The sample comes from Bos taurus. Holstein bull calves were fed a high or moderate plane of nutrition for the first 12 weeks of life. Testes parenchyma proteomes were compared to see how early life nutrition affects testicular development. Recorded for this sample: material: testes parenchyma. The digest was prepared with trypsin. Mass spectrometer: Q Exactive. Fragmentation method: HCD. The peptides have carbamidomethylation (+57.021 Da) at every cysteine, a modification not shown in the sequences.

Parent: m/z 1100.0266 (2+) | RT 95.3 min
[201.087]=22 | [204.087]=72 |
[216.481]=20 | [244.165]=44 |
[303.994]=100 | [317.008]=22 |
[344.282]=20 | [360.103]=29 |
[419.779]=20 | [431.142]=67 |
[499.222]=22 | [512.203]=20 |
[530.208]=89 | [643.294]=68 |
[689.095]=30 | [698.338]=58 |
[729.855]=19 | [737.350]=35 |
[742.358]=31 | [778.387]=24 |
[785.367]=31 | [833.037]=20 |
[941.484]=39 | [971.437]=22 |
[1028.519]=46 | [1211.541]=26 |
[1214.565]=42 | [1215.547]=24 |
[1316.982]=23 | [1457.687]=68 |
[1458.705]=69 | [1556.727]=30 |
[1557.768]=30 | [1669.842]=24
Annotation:
ion	m/z
b_5	530.208
b_6	643.294
y_14	1457.687
b_4	431.142
y_10	1028.519
y_2	244.165
y_9	941.484
b_7	742.358
b_3	360.103
y_16	1669.842
int. EA	201.087
b_5-H2O	512.203
Assignment: DDEAVLVGGEWSPSLDGLDPK (very likely)
Modified residues: none
Explained intensity: 42%
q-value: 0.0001
Organism: Bos taurus
Precursor neutral mass: 2198.039 Da
Residues whose order the peaks leave open: D1-E3, G8-W11, P13-D19, P20-K21